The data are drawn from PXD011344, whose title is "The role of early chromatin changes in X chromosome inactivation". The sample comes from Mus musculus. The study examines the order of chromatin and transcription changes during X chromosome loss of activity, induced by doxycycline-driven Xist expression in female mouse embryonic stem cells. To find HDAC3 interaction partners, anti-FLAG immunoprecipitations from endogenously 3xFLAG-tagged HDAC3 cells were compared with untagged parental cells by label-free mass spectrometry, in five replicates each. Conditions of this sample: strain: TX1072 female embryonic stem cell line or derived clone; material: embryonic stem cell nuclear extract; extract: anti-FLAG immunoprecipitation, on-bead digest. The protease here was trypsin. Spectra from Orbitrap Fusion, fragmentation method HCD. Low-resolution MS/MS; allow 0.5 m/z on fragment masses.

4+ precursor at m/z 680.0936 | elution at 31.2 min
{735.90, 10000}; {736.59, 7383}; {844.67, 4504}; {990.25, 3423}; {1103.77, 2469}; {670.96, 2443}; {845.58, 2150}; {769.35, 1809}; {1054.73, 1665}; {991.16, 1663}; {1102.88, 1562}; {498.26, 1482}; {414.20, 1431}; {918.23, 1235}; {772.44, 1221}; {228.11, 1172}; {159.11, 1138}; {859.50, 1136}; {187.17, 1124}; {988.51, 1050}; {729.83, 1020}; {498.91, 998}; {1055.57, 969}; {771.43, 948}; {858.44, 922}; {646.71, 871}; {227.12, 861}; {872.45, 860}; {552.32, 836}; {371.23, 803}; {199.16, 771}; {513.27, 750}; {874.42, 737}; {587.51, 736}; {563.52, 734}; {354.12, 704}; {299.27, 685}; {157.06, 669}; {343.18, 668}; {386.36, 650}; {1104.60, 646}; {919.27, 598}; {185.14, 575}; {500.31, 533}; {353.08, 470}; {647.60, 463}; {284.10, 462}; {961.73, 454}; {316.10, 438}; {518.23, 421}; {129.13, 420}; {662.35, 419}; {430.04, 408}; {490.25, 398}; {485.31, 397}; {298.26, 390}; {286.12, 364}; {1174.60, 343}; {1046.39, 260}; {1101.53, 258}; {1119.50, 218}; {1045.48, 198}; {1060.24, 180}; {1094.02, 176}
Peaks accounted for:
m/z 844.67: y14(2+)
m/z 563.52: y14(3+)
m/z 918.23: y15(2+)
m/z 961.73: y16(2+)
m/z 990.25: y17(2+)
m/z 1054.73: y18(2+)
m/z 1102.88: y19(2+)
m/z 735.90: y19(3+)
m/z 187.17: b2
m/z 286.12: b3
m/z 343.18: b4
m/z 414.20: b5
m/z 513.27: b6
m/z 772.44: b22(3+)
m/z 859.50: b17-H2O(2+)
m/z 159.11: a2
m/z 485.31: a6
Top candidate: ADVGAVPEGSFPSTYKEHLKEAQTR (0.99)
Matched intensity: 42%; Source protein: Protein Shroom2 (Shroom2, A2ALU4); Residues: 687-711; Neutral mass: 2716.345 Da; Residues whose order the peaks leave open: A1-D2, P12-A22, Q23-R25